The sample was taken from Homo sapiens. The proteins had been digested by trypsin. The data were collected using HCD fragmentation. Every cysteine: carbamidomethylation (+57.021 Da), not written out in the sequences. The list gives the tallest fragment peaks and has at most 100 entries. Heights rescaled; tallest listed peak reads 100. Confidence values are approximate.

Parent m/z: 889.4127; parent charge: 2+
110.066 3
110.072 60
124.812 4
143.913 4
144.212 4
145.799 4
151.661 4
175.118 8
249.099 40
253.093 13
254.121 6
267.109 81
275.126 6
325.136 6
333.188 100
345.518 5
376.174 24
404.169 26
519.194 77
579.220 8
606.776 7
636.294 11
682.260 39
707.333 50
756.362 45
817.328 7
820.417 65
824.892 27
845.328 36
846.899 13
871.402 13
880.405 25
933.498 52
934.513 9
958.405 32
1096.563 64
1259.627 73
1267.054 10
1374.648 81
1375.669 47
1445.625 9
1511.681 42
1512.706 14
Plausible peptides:
#1 (+42.01)-SHHDYYIIATSDGTR: 99%
Mass error: +2.3 ppm
Matched intensity: 84%
Bond coverage: 11 of 14
From protein: Ephrin-B3 (EFNB3, Q15768)
Location: 131-145
Species: Homo sapiens
Order not fixed by the main ion series: T10-D12, G13-T14
Peak assignments: 333.188 is y3, 267.109 is b2, 1374.648 is y12, 519.194 is b4, 1259.627 is y11, 820.417 is y8, 1096.563 is y10, 110.072 is immonium H, 933.498 is y9, 707.333 is y7, 756.362 is y13++, 249.099 is b2-H2O, 682.260 is b5, 845.328 is b6, 958.405 is b7, 824.892 is y14++, 404.169 is b3, 880.405 is prec-H2O++, 376.174 is a3, 253.093 is internal HD, 636.294 is y6, 1445.625 is b12, 579.220 is internal HDYY, 175.118 is y1, 817.328 is a6, 275.126 is internal HH